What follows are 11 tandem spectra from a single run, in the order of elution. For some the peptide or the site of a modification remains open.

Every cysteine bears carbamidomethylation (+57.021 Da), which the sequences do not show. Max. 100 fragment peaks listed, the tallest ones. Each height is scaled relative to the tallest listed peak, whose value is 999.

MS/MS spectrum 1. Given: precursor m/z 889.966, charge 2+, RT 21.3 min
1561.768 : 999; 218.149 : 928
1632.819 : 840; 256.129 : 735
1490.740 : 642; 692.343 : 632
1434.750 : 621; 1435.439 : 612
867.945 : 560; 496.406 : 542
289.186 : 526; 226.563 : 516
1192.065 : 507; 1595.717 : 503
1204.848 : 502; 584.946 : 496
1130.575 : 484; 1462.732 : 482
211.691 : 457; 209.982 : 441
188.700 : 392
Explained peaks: 218.149 = y2, 256.129 = b3-H2O, 289.186 = y3, 1130.575 = b12, 1434.750 = y15, 1490.740 = b16, 1561.768 = b17, 1632.819 = b18
Call: TTAATTRPGTATSTTAAAK
Confidence in the match: 0.90
Molecular formula: C72H127N23O29; Share of listed intensity explained: 47%; Observed mass: 1777.917 Da

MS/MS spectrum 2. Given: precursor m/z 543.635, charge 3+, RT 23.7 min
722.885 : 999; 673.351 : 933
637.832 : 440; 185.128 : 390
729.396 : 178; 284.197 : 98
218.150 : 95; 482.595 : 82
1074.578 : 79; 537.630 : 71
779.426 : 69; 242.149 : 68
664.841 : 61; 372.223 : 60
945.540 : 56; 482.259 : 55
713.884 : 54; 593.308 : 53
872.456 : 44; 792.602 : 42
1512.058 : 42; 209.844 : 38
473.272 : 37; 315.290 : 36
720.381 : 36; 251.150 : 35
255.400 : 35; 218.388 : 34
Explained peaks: 185.128 = b2, 218.150 = y2, 242.149 = VAA internal, 284.197 = b3, 473.272 = y9++, 482.259 = y14+++, 482.595 = y14+++ isotope, 537.630 = precursor-H2O+++, 593.308 = y11-H2O++, 637.832 = y12++, 664.841 = y13-NH3++, 673.351 = y13++, 713.884 = y14-H2O++, 722.885 = y14++, 779.426 = y15++, 945.540 = y9, 1074.578 = y10
Call: ALVAAEEEGKEKGVAK
Confidence in the match: 0.90
Molecular formula: C70H121N19O25; Share of listed intensity explained: 86%; Observed mass: 1627.883 Da

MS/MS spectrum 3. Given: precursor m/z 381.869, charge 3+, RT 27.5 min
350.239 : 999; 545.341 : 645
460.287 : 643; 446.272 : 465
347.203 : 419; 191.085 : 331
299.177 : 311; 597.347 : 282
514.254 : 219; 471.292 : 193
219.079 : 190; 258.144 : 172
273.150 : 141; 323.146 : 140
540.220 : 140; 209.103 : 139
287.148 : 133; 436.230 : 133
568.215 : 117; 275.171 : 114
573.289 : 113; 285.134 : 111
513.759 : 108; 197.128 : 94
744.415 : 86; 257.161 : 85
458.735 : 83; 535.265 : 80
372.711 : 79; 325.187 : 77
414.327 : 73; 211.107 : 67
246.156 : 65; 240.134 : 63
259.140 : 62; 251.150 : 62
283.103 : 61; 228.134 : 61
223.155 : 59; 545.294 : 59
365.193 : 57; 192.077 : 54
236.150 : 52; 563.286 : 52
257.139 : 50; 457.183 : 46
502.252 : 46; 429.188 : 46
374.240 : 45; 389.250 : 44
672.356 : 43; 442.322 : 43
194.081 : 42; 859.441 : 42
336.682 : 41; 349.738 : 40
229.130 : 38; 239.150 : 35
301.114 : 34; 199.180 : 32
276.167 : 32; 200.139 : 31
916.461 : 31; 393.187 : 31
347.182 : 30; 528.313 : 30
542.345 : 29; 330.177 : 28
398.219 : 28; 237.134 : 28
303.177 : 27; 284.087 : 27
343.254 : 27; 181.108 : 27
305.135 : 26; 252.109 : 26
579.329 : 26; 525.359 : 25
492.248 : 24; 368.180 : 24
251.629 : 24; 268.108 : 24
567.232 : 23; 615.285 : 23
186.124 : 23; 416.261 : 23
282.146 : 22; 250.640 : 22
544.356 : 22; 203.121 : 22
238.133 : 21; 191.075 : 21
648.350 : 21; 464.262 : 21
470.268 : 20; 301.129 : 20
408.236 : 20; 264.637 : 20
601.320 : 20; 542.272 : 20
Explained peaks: 200.139 = a2, 211.107 = b2-NH3, 228.134 = b2, 229.130 = y2-NH3, 246.156 = y2, 257.161 = a3, 299.177 = y5++, 301.114 = QGD internal, 330.177 = y3-NH3, 347.203 = y3, 372.711 = y6++, 398.219 = FHI internal, 457.183 = GDFH internal, 458.735 = y8++, 460.287 = y4, 513.759 = y9-H2O++, 514.254 = y9-NH3++, 597.347 = y5, 744.415 = y6, 859.441 = y7, 916.461 = y8
Call: VQGDFHITAR
Confidence in the match: 0.99
Molecular formula: C50H78N16O15; Share of listed intensity explained: 30%; Observed mass: 1142.585 Da

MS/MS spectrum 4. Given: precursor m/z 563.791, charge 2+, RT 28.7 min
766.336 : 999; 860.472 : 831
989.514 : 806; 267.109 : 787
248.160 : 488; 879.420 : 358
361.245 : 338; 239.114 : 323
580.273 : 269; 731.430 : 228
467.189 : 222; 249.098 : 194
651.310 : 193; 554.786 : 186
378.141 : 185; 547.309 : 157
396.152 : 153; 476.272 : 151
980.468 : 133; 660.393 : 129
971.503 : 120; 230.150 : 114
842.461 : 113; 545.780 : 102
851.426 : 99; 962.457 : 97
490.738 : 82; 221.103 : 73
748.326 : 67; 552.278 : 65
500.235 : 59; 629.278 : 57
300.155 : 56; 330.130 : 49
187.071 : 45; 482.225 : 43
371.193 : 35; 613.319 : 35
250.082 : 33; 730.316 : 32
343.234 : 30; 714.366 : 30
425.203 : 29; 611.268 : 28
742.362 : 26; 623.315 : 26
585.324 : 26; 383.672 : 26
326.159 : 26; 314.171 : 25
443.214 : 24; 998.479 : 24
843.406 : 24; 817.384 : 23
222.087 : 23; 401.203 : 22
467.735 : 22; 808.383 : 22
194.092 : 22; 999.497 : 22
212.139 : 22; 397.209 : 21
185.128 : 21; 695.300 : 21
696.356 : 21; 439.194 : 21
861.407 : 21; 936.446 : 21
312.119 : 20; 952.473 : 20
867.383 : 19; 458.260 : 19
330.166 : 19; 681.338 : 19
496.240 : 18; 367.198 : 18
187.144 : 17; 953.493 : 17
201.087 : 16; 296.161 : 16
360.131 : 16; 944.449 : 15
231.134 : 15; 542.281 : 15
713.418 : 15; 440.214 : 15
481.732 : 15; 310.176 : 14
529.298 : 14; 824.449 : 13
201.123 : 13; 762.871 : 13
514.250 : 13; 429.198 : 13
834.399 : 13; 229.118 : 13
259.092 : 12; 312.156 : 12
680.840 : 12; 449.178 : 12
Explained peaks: 185.128 = AL internal, 187.071 = AD internal, 201.087 = EA internal, 201.123 = DL-CO internal, 229.118 = DL internal, 230.150 = y2-H2O, 231.134 = y2-NH3, 239.114 = a2, 248.160 = y2, 249.098 = b2-H2O, 259.092 = EE internal, 267.109 = b2, 296.161 = EAL-H2O internal, 300.155 = LAD internal, 312.119 = EEA-H2O internal, 312.156 = DLT-H2O internal, 314.171 = EAL internal, 326.159 = b6++, 330.130 = EEA internal, 330.166 = DLT internal, 343.234 = y3-H2O, 361.245 = y3, 371.193 = ALAD internal, 378.141 = b3-H2O, 383.672 = b7++, 396.152 = b3, 401.203 = ADLT internal, 439.194 = a4, 440.214 = b8++, 443.214 = EEAL internal, 449.178 = b4-H2O, 458.260 = y4-H2O, 467.189 = b4, 476.272 = y4, 481.732 = b9-H2O++, 490.738 = b9++, 529.298 = y5-H2O, 547.309 = y5, 552.278 = a5, 554.786 = precursor-H2O++, 580.273 = b5, 623.315 = a6, 651.310 = b6, 660.393 = y6, 713.418 = y7-H2O, 731.430 = y7, 748.326 = b7-H2O, 766.336 = b7, 842.461 = y8-H2O, 851.426 = a8, 860.472 = y8, 861.407 = b8-H2O, 879.420 = b8, 952.473 = a9, 962.457 = b9-H2O, 971.503 = y9-H2O, 980.468 = b9, 989.514 = y9
Call: HEEALADLTK
Confidence in the match: 0.99
Molecular formula: C48H79N13O18; Share of listed intensity explained: 89%; Observed mass: 1125.567 Da

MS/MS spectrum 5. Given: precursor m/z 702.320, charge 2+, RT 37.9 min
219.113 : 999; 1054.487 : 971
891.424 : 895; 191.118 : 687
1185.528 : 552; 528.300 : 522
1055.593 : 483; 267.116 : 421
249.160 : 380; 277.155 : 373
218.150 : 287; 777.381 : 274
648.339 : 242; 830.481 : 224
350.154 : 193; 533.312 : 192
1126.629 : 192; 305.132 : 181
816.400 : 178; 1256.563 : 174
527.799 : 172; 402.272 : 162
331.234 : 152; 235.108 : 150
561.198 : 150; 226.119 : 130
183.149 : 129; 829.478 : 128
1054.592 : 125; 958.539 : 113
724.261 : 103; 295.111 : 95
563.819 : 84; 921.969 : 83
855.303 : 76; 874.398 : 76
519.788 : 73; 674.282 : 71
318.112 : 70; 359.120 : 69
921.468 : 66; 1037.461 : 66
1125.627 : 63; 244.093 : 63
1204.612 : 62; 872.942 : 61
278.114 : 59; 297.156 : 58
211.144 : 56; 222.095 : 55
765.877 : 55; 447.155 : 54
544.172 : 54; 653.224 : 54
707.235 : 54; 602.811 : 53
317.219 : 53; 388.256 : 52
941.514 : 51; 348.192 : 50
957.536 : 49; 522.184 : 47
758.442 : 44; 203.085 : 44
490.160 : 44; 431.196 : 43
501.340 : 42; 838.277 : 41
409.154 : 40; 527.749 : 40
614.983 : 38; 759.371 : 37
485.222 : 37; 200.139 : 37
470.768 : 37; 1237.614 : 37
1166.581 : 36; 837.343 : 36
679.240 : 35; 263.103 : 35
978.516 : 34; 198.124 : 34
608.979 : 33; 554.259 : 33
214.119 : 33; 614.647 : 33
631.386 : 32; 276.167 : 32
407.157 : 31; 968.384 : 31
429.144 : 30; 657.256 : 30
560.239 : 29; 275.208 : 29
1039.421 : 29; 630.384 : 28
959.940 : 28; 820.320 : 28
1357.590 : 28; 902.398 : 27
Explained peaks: 191.118 = a2, 200.139 = y2-H2O, 203.085 = AM internal, 218.150 = y2, 219.113 = b2, 244.093 = NE internal, 267.116 = MY-CO internal, 278.114 = YN internal, 295.111 = MY internal, 318.112 = DMA internal, 331.234 = y3, 350.154 = b3, 359.120 = NED internal, 402.272 = y4, 407.157 = YNE internal, 409.154 = MYN internal, 431.196 = DMAI internal, 447.155 = EDMA internal, 490.160 = NEDM internal, 522.184 = YNED internal, 527.749 = y9++, 533.312 = y5, 648.339 = y6, 759.371 = y7-H2O, 777.381 = y7, 874.398 = y8-NH3, 891.424 = y8, 1037.461 = y9-NH3, 1054.487 = y9, 1185.528 = y10, 1256.563 = y11
Call: FAMYNEDMAIAK
Confidence in the match: 0.99
Molecular formula: C62H94N14O19S2; Share of listed intensity explained: 54%; Observed mass: 1402.625 Da
Likely also present: YLAPQAQELAGLK [z=2] - 277.155 = b2, 317.219 = y3, 348.192 = b3, 388.256 = y4, 501.340 = y5, 630.384 = y6, 758.442 = y7, 829.478 = y8, 957.536 = y9, 1054.592 = y10, 1125.627 = y11

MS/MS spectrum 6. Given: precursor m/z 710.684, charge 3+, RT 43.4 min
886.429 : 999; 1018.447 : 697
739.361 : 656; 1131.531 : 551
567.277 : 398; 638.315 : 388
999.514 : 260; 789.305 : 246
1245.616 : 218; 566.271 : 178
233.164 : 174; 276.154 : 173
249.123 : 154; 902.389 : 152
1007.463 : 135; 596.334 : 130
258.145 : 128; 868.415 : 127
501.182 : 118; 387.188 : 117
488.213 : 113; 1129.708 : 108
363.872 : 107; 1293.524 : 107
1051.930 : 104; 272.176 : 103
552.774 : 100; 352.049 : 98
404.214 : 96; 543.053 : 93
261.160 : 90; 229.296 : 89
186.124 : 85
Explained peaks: 233.164 = LF-CO internal, 249.123 = FT internal, 258.145 = y2-H2O, 261.160 = LF internal, 276.154 = y2, 387.188 = y3-NH3, 404.214 = y3, 488.213 = PAFGD internal, 566.271 = b11++, 567.277 = y4, 638.315 = y5, 739.361 = y6, 868.415 = y7-H2O, 886.429 = y7, 999.514 = y8, 1018.447 = b10, 1131.531 = b11
Call: KTPAFGDDADLLFTAYQEK
Confidence in the match: 0.90
Molecular formula: C97H144N22O32; Share of listed intensity explained: 73%; Observed mass: 2129.030 Da

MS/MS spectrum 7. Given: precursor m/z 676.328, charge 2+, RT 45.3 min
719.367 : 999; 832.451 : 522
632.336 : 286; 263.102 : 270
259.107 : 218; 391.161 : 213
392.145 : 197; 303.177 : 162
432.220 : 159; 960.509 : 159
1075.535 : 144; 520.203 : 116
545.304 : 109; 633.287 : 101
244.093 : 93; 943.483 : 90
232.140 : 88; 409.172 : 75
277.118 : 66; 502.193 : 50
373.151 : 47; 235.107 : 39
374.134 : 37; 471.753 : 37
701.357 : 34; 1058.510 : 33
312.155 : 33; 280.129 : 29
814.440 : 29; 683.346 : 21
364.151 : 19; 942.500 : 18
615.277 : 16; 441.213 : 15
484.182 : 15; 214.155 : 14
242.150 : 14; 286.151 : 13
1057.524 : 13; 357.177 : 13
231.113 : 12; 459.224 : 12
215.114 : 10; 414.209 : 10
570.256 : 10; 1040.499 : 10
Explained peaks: 214.155 = QL-CO internal, 215.114 = y2-NH3, 232.140 = y2, 235.107 = FD-CO internal, 242.150 = QL internal, 244.093 = DQ internal, 259.107 = b2-H2O, 263.102 = FD internal, 277.118 = b2, 286.151 = y3-NH3, 303.177 = y3, 357.177 = DQL internal, 364.151 = a3, 374.134 = b3-H2O, 391.161 = FDQ internal, 392.145 = b3, 414.209 = y4-H2O, 432.220 = y4, 471.753 = y9-H2O++, 502.193 = b4-H2O, 520.203 = b4, 545.304 = y5, 615.277 = b5-H2O, 632.336 = y6, 633.287 = b5, 701.357 = y7-H2O, 719.367 = y7, 814.440 = y8-H2O, 832.451 = y8, 942.500 = y9-H2O, 943.483 = y9-NH3, 960.509 = y9, 1057.524 = y10-H2O, 1058.510 = y10-NH3, 1075.535 = y10
Call: [Acetyl]-SFDQLSSLEAGR
Confidence in the match: 0.99
Molecular formula: C57H90N16O22; Share of listed intensity explained: 94%; Observed mass: 1350.641 Da

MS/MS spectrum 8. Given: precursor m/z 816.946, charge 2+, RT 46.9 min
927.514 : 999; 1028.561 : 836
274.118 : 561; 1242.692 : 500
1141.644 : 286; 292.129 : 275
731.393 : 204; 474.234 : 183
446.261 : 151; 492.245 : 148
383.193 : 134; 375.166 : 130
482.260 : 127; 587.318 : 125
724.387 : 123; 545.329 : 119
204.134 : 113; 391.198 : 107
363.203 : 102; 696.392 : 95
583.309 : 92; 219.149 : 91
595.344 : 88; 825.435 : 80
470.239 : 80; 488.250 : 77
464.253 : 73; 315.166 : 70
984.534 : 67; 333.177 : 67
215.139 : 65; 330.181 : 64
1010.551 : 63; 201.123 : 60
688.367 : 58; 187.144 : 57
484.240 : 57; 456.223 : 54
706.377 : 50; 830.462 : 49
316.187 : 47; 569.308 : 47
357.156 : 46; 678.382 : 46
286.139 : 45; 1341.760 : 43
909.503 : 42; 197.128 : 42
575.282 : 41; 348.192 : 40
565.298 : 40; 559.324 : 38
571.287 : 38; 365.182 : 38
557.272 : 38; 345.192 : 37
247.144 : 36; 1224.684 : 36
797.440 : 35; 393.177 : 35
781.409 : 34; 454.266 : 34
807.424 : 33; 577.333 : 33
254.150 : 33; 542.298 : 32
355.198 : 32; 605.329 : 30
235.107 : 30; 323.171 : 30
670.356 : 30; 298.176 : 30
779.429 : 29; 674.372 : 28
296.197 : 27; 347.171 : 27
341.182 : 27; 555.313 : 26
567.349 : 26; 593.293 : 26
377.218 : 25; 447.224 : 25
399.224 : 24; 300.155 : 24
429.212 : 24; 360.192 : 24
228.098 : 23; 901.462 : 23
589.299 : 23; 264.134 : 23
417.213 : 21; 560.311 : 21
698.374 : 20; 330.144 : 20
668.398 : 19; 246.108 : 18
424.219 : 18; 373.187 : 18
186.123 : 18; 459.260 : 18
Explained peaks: 186.123 = y2-H2O, 187.144 = TI-CO internal, 197.128 = PV internal, 201.123 = VT internal, 204.134 = y2, 215.139 = TI internal, 219.149 = FV-CO internal, 235.107 = SF internal, 247.144 = FV internal, 254.150 = PVG internal, 264.134 = a3, 274.118 = b3-H2O, 286.139 = VGE internal, 292.129 = b3, 298.176 = TPV internal, 300.155 = LEG internal, 315.166 = y3-H2O, 316.187 = TIT internal, 330.181 = FVT-H2O internal, 333.177 = y3, 348.192 = FVT internal, 355.198 = TPVG internal, 363.203 = a4, 373.187 = b4-H2O, 383.193 = PVGE internal, 391.198 = b4, 399.224 = GEVL internal, 446.261 = y4, 464.253 = a5, 474.234 = b5-H2O, 482.260 = PVGEV internal, 492.245 = b5, 545.329 = y5, 577.333 = a6, 587.318 = b6-H2O, 595.344 = PVGEVL internal, 605.329 = b6, 674.372 = y6, 678.382 = a7, 688.367 = b7-H2O, 706.377 = b7, 731.393 = y7, 779.429 = y15-H2O++, 830.462 = y8, 909.503 = y9-H2O, 927.514 = y9, 1010.551 = y10-H2O, 1028.561 = y10, 1141.644 = y11, 1224.684 = y12-H2O, 1242.692 = y12, 1341.760 = y13
Call: GSFVTITPVGEVLEGK
Confidence in the match: 0.99
Molecular formula: C74H121N17O24; Share of listed intensity explained: 77%; Observed mass: 1631.877 Da

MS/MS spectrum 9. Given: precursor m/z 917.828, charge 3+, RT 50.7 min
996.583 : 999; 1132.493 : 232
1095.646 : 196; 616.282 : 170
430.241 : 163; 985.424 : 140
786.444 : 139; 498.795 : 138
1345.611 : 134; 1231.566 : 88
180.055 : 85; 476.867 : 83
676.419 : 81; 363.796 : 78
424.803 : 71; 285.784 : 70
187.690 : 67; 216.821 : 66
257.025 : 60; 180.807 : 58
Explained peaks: 430.241 = y4, 498.795 = y9++, 786.444 = y7, 996.583 = y9, 1095.646 = y10
Call: VLPPQTFSPDDFVNVVPIIKDSAPR
Confidence in the match: 0.60
Other candidates: something unlisted (0.40)
Observed mass: 2750.462 Da

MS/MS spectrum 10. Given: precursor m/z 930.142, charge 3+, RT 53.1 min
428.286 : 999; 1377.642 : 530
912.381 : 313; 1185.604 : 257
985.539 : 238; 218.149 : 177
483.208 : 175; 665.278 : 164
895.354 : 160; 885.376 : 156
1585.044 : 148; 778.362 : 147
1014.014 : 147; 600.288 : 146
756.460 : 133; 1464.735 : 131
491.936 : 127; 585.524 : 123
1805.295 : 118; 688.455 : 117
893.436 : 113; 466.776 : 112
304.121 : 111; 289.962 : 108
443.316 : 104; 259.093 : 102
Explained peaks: 218.149 = y2, 259.093 = EE internal, 428.286 = y4, 483.208 = b4-H2O, 600.288 = b5, 756.460 = y7, 893.436 = b15-H2O++, 985.539 = y9, 1185.604 = y11, 1377.642 = b11
Call: ELEEVLKEYEDILAENDTNIPIAK
Confidence in the match: 0.90
Molecular formula: C123H198N28O45; Share of listed intensity explained: 56%; Observed mass: 2787.404 Da

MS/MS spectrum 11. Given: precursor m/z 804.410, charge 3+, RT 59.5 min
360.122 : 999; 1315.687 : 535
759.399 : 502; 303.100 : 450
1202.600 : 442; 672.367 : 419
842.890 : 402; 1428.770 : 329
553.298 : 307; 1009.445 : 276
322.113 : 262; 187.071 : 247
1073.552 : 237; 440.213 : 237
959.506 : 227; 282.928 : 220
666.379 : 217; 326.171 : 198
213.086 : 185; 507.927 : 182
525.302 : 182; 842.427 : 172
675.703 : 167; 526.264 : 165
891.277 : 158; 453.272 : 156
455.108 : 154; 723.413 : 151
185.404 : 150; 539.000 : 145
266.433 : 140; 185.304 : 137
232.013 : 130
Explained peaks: 187.071 = EG internal, 213.086 = PD internal, 303.100 = b2, 326.171 = PDI internal, 360.122 = b3, 440.213 = PDIN internal, 553.298 = PDINI internal, 666.379 = PDINII internal, 672.367 = y6, 759.399 = y7, 959.506 = y9, 1073.552 = y10, 1202.600 = y11, 1315.687 = y12, 1428.770 = y13
Call: [Acetyl]-MEGAPDINIILENSLSPDATLR
Confidence in the match: 0.90
Molecular formula: C103H171N27O37S; Share of listed intensity explained: 62%; Observed mass: 2410.208 Da

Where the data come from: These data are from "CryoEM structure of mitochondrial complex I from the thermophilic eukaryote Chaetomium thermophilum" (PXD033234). The sample material stems from Thermochaetoides thermophila. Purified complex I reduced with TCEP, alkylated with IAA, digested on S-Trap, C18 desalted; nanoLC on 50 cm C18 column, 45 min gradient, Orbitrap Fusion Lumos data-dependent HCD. Sample details: material: purified mitochondrial complex I. The protease used was trypsin. Tandem mass spectra were obtained on Orbitrap Fusion Lumos by means of HCD fragmentation.